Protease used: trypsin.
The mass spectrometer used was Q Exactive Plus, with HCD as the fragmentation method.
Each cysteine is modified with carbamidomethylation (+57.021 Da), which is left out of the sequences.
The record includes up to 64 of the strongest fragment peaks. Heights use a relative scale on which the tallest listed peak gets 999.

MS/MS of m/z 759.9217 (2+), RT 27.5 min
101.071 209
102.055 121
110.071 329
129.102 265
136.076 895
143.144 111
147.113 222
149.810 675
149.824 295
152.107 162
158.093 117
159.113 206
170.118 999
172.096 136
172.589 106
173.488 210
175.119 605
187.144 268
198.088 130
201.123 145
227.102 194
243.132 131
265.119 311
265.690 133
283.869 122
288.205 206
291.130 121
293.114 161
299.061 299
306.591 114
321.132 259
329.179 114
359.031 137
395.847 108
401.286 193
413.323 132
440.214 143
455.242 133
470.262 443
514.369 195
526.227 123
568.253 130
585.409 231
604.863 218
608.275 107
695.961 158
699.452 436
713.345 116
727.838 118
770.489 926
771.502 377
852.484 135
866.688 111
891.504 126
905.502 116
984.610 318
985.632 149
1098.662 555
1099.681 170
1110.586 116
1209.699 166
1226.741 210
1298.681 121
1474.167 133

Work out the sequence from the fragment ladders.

Precursor record: m/z 759.9217 | charge 2+ | neutral mass 1517.829 Da.

For the y series, read from the C-terminus and start from water plus a proton (19.018):
y1 175.119: +156.101 = R
y2 288.205: +113.086 = L/I
y3 401.286: +113.081 = L/I
y4 514.369: +113.083 = L/I
y5 585.409: +71.040 = A
y6 699.452: +114.043 = N
y7 770.489: +71.037 = A
y? 984.610: +214.121 = tentatively L/I + T, order unknown
y? 1098.662: +114.052 = N
How far from the last y ion to MH+? 420.17 = a stretch that the mass alone does not identify

From these steps alone: <gap 420.17>N<gap 214.121>ANALLLR. I and L are not distinguished.

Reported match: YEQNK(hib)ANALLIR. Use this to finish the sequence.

The gap of 420.17 is YEQ, calculated 420.164.
The gap of 214.121 is K(hib), calculated 214.132.
Its calculated mass is 1517.820 Da, and the precursor gives 1517.829.

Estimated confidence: probable, 90%
Peak labels: imm Q = 101.07; imm E = 102.06; imm Y = 136.08; y1-NH3 = 158.09; y1 = 175.12; a2 = 265.12; y2 = 288.21; b2 = 293.11; y3 = 401.29; y4 = 514.37; y5 = 585.41; y6 = 699.45; y7 = 770.49; y8 = 984.61; y9 = 1098.66; y10-NH3 = 1209.70